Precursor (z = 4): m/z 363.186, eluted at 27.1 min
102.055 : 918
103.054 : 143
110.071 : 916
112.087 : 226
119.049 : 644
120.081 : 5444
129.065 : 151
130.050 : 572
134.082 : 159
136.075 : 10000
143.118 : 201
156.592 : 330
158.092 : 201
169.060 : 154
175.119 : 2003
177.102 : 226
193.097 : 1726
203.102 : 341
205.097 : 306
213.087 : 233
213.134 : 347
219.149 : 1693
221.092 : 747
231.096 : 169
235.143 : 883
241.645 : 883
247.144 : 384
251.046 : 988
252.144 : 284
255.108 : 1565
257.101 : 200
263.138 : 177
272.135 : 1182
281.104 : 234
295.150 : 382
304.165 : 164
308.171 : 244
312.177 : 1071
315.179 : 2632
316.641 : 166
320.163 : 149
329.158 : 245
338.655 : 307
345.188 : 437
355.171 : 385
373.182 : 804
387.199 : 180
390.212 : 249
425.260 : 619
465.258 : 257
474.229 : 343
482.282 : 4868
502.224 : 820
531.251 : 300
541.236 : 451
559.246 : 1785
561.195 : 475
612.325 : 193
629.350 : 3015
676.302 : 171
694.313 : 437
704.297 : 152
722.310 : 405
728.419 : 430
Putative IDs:
* DRTEGYVFGLHR (confident)
Molecular formula: C64H96N20O19
Cleavages seen: 10 of 11
Protein: Fetuin B (fetub, A0A1S3KK24)
Precursor neutral mass: 1448.715 Da
Residues the ladder does not order: D1-R2
Assignments:
102.055 : 918 = E immonium
103.054 : 143 = none
110.071 : 916 = H immonium
112.087 : 226 = R-NH3 immonium
119.049 : 644 = none
120.081 : 5444 = F immonium
129.065 : 151 = none
130.050 : 572 = none
134.082 : 159 = none
136.075 : 10000 = Y immonium
143.118 : 201 = none
156.592 : 330 = y(2)++
158.092 : 201 = y(1)-NH3
169.060 : 154 = none
175.119 : 2003 = y(1)
177.102 : 226 = internal-FG-CO
193.097 : 1726 = internal-GY-CO
203.102 : 341 = internal-TE-CO
205.097 : 306 = internal-FG
213.087 : 233 = internal-TE-H2O
213.134 : 347 = y(3)++
219.149 : 1693 = internal-VF-CO
221.092 : 747 = internal-GY
231.096 : 169 = internal-TE
235.143 : 883 = internal-YV-CO
241.645 : 883 = y(4)++
247.144 : 384 = internal-VF
251.046 : 988 = none
252.144 : 284 = none
255.108 : 1565 = b(2)-NH3
257.101 : 200 = none
263.138 : 177 = internal-YV
272.135 : 1182 = b(2)
281.104 : 234 = none
295.150 : 382 = y(2)-NH3
304.165 : 164 = internal-VFG
308.171 : 244 = internal-GLH
312.177 : 1071 = y(2)
315.179 : 2632 = y(5)++
316.641 : 166 = none
320.163 : 149 = none
329.158 : 245 = none
338.655 : 307 = none
345.188 : 437 = a(3)
355.171 : 385 = b(3)-H2O
373.182 : 804 = b(3)
387.199 : 180 = internal-RTE
390.212 : 249 = none
425.260 : 619 = y(3)
465.258 : 257 = y(4)-NH3
474.229 : 343 = a(4)
482.282 : 4868 = y(4)
502.224 : 820 = b(4)
531.251 : 300 = a(5)
541.236 : 451 = b(5)-H2O
559.246 : 1785 = b(5)
561.195 : 475 = none
612.325 : 193 = y(5)-NH3
629.350 : 3015 = y(5)
676.302 : 171 = none
694.313 : 437 = a(6)
704.297 : 152 = b(6)-H2O
722.310 : 405 = b(6)
728.419 : 430 = y(6)

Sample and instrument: Organism: Salmo salar. Experimental condition: material: blood serum. Digestion: trypsin. Mass spectrometer Q Exactive, fragmentation HCD.